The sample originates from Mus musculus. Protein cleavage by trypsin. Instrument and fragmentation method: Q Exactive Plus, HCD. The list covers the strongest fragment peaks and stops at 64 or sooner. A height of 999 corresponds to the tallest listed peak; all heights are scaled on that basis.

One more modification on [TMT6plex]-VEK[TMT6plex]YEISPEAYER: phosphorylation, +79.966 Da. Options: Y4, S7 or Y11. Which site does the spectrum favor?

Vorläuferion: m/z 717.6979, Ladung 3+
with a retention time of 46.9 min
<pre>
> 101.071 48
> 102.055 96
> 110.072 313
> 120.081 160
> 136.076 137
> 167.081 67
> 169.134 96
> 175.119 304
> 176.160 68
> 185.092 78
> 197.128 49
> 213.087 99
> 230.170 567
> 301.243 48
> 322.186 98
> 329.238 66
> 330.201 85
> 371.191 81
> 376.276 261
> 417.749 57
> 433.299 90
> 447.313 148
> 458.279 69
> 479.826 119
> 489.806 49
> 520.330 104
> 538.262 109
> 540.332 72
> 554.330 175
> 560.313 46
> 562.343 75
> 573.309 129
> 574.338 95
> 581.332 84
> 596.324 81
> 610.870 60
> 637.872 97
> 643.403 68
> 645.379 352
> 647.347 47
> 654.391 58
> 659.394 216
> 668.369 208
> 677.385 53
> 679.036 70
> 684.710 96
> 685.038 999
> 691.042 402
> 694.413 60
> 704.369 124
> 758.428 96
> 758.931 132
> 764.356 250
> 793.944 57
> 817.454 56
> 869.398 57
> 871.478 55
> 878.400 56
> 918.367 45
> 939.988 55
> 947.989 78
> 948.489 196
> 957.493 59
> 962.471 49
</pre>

Site assignment: S7 ([TMT6plex]-VEK[TMT6plex]YEIS[Phospho]PEAYER). b4(2+) at 489.806, b5(2+) at 554.330 and b6(2+) at 610.870: consistent with S7, not with Y4. For y4 at 538.262 and y6 at 764.356, S7 gives a match and placement on Y11 gives none.

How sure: 0.99
Assigned peaks: 175.119 y1, 538.262 y4, 764.356 y6, 329.238 b1, 458.279 b2, 489.806 b4(2+), 554.330 b5(2+), 610.870 b6(2+), 645.379 b7-H3PO4(2+), 758.428 b9-H3PO4(2+), 793.944 b10-H3PO4(2+), 939.988 b12-H3PO4(2+), 301.243 a1, 685.038 parent-H3PO4(3+), 102.055 imm E, 136.076 imm Y, 230.170 intact tag, 758.931 b9-H3PO4(2+) iso1